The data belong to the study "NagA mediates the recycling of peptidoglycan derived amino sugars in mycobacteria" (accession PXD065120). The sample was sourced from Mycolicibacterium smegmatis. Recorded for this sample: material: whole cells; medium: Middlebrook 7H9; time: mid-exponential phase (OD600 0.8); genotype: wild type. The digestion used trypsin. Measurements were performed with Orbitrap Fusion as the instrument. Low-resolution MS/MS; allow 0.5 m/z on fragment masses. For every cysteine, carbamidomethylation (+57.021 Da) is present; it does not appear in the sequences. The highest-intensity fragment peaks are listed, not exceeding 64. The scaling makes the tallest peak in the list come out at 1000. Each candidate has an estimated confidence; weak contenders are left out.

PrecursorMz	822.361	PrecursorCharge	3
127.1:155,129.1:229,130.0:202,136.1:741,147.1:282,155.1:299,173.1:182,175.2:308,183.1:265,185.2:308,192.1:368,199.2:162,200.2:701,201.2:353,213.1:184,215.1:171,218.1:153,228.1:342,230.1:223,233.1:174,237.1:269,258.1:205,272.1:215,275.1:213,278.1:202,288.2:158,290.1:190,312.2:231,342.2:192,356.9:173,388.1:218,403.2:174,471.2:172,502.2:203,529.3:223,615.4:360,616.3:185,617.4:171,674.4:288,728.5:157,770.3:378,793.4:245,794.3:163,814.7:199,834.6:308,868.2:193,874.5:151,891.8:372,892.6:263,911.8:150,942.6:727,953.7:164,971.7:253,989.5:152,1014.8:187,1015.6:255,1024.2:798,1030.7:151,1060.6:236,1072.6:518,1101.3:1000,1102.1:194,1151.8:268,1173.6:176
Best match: YTGPYTDEMRPFVDQMMNNR [0.99]
Mods: none
Calculated mass: 2464.0610 Da
Cleavages seen: 10 of 19
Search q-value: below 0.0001
Order not fixed by the main ion series: E8-D14, Q15-M17
Ion assignments: 175.2 is y1, 403.2 is y3, 793.4 is y6, 834.6 is y13 2+, 891.8 is y14 2+, 942.6 is y15 2+, 1024.2 is y16 2+, 1072.6 is y17 2+, 1101.3 is y18 2+, 1151.8 is y19 2+, 272.1 is y2-NH3, 989.5 is y8-H2O, 237.1 is a2, 136.1 is Y immonium, 794.3 is y6 iso1